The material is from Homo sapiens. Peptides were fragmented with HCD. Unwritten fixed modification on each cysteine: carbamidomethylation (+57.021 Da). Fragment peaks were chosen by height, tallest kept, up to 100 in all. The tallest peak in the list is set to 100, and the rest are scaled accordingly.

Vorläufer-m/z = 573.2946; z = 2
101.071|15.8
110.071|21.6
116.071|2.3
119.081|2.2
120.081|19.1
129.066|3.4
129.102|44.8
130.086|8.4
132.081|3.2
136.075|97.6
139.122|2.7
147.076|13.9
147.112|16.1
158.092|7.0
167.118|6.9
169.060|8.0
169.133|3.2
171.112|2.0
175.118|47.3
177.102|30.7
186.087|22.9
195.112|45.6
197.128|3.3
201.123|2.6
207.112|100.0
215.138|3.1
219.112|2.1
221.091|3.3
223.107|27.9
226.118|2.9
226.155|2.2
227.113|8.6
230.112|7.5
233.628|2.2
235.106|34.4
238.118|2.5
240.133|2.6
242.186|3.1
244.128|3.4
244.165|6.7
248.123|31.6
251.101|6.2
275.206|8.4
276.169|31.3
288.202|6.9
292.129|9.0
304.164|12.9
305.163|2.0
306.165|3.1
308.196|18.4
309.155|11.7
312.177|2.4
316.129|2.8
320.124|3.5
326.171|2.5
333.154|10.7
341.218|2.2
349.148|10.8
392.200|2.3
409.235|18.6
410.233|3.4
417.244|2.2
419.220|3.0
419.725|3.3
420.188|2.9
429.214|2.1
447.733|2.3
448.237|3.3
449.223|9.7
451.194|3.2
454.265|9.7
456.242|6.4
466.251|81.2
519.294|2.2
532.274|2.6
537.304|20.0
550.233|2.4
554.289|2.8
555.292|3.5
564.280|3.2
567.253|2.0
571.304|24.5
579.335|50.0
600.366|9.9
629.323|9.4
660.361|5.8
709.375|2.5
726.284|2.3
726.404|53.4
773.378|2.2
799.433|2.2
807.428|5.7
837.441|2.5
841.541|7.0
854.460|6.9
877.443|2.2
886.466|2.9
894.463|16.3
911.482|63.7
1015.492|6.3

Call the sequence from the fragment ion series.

Precursor: m/z 573.2946; charge: 2+; neutral mass: 1144.575 Da.

From a start of water plus a proton (19.018), the y ions read from the C-terminal end:
y1 175.118: +156.100 = R
y2 312.177: +137.059 = H
y4 466.251: +154.074 = perhaps G + P (order unknown)
y5 579.335: +113.084 = L/I
y6 726.404: +147.069 = F
y7 854.460: +128.056 = Q
y8 911.482: +57.022 = G
Remaining mass between the last y ion and MH+: 234.10 = perhaps A + Y, or F + S, or H + P (order unknown)

Start at 1.007 (a proton) and follow the b series from the N-terminus:
b2 235.106: +234.099 = perhaps A + Y, or F + S, or H + P (order unknown)
b3 292.129: +57.023 = G
b4 420.188: +128.059 = Q
b5 567.253: +147.065 = F

Putting the steps together: {234.099}GQFL{154.074}HR. This is not a full sequence. I and L are not distinguished.

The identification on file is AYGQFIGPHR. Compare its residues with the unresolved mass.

AY weighs 234.100, for the gap of 234.099.
GP weighs 154.074, for the gap of 154.074.
Calculated mass 1144.578 Da; observed 1144.575 Da.

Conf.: 99%
Explained peaks: y1 +R at 175.118 | y2 +H at 312.177 | y4 +GP at 466.251 | y5 +I at 579.335 | y6 +F at 726.404 | y7 +Q at 854.460 | y8 +G at 911.482 | y8++ at 456.242 | b2 +AY at 235.106 | b3 +G at 292.129 | b4 +Q at 420.188 | b5 +F at 567.253 | y1-NH3 at 158.092 | y3-NH3 at 392.200 | y4-H2O at 448.237 | y4-NH3 at 449.223 | y6-NH3 at 709.375 | y7-NH3 at 837.441 | y7-NH3++ at 419.220 | y8-NH3 at 894.463 | y8-NH3++ at 447.733 | b5-NH3 at 550.233 | a2 at 207.112 | int IG at 171.112 | int GQ at 186.087 | int YG at 221.091 | int GQF at 333.154 | int YGQ at 349.148 | imm Q at 101.071 | imm H at 110.071 | imm F at 120.081 | imm Y at 136.075